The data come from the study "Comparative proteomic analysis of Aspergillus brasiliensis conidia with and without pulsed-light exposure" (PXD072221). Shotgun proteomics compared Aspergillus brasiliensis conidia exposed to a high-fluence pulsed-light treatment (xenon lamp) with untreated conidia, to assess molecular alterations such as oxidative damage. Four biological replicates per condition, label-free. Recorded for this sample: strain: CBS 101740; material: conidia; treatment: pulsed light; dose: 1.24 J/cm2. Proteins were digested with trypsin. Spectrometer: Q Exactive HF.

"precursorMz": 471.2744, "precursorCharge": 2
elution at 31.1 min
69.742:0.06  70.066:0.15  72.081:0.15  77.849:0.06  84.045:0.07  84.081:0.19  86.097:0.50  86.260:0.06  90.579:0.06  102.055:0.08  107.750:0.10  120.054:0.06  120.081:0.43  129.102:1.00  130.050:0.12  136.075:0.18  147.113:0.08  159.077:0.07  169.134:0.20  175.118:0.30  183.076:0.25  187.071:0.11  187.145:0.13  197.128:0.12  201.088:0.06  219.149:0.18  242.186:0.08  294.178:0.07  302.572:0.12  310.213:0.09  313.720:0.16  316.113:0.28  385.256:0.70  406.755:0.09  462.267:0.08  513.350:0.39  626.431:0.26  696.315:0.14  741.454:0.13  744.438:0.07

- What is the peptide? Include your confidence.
  [+42.0106]-SADLKPLR (confidence 99%)

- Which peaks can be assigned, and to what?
  175.118 -> y1, 385.256 -> y3, 513.350 -> y4, 626.431 -> y5, 313.720 -> y5^2, 741.454 -> y6, 406.755 -> y7^2, 130.050 -> b1, 201.088 -> b2, 316.113 -> b3, 183.076 -> b2-H2O, 102.055 -> a1, 462.267 -> parent-H2O^2, 159.077 -> int AD-CO, 187.071 -> int AD, 242.186 -> int LK, 70.066 -> P immonium, 84.081 -> K-NH3 immonium, 86.097 -> L/I immonium